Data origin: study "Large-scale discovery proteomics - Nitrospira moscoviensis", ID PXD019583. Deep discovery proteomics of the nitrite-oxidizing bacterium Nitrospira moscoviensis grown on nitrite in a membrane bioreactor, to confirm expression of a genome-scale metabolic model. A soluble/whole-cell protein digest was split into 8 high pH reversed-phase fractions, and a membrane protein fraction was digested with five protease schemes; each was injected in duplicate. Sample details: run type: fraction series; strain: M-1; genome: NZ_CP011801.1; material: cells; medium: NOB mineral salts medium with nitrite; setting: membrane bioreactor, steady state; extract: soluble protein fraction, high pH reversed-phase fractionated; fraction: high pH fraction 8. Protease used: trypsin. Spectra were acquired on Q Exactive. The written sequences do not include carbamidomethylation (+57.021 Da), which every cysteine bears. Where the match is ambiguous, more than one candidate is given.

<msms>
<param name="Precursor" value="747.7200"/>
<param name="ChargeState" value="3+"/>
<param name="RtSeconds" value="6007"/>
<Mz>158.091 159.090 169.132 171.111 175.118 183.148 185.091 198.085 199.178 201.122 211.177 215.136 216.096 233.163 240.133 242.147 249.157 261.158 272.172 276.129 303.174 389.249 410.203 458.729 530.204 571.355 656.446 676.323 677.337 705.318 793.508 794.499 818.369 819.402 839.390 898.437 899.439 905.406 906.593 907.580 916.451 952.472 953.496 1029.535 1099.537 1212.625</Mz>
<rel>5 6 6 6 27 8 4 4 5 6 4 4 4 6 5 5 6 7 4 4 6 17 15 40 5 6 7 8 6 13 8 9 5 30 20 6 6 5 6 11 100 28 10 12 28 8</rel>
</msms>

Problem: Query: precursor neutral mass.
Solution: That works out to 2240.138 Da: (m/z − 1.00728) × 3.

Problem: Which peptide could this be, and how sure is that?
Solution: KFEDGVYIFILPPSMDTLR
Assignment confidence: 0.99
Next best: none found

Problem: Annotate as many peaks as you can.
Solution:
158.091 y1-NH3
175.118 y1
185.091 internal PS
215.136 internal TL
233.163 internal IF-CO
261.158 internal IF
389.249 y3
410.203 y7 2+
458.729 y8 2+
676.323 b6
705.318 y6-NH3
819.402 y7
839.390 b7
898.437 y8-H2O
899.439 y8-H2O isotope
916.451 y8
952.472 b8
1029.535 y9
1099.537 b9
1212.625 b10

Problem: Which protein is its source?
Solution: Guanylate kinase (gmk, A0A0K2GC13), residues 133 to 151.